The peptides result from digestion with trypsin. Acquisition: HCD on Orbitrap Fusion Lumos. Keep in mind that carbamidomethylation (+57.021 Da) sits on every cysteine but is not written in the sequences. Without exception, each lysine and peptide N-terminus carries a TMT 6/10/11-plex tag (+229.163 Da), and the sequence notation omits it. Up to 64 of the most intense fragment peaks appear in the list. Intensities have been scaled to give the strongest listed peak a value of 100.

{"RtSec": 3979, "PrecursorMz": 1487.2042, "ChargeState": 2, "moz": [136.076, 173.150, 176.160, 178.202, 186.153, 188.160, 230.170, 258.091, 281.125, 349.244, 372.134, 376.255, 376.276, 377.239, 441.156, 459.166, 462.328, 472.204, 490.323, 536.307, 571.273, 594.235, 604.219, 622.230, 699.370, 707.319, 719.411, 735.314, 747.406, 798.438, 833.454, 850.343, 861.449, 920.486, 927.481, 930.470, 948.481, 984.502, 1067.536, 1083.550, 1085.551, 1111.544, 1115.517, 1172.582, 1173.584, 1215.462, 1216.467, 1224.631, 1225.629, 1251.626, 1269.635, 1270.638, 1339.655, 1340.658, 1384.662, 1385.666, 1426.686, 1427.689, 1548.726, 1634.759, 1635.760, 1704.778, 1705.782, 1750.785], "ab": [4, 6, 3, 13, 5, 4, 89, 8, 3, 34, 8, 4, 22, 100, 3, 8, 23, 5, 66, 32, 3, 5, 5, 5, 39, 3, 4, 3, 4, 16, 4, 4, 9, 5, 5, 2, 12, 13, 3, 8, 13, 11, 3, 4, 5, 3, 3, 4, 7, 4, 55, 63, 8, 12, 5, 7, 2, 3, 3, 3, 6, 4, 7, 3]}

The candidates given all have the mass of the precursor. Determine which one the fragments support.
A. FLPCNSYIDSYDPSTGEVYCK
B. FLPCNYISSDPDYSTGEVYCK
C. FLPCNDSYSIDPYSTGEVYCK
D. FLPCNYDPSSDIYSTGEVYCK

FLPCNSYIDSYDPSTGEVYCK (A). Count of matched b and y ions: 21 for A, 14 for B, 13 for C and 12 for D.

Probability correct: 0.99
Explained peaks:
377.24,b1
230.17,whole tag
490.32,b2
1270.64,y9 13C
1269.64,y9
699.37,y3
349.24,a1
536.31,y2
462.33,a2
376.28,y1
798.44,y4
984.50,y6
1085.55,y7
948.48,b6
1340.66,b9 13C
1111.54,b7
861.45,b5
372.13,internal PCN
1339.66,b9
459.17,internal PCNS
258.09,internal PC
1083.55,a7
1705.78,b12 13C
1385.67,y10 13C
1384.66,y10
472.20,internal PSTGE
920.49,a6
1173.58,y8 13C
622.23,internal PCNSY
927.48,y5
1172.58,y8
1251.63,y9-H2O
1224.63,b8
747.41,b4
136.08,immonium Y
719.41,a4
833.45,a5
1704.78,b12
735.31,internal PCNSYI
1634.76,y12
1067.54,y7-H2O
571.27,internal PSTGEV
1427.69,b10 13C
930.47,b6-H2O
1426.69,b10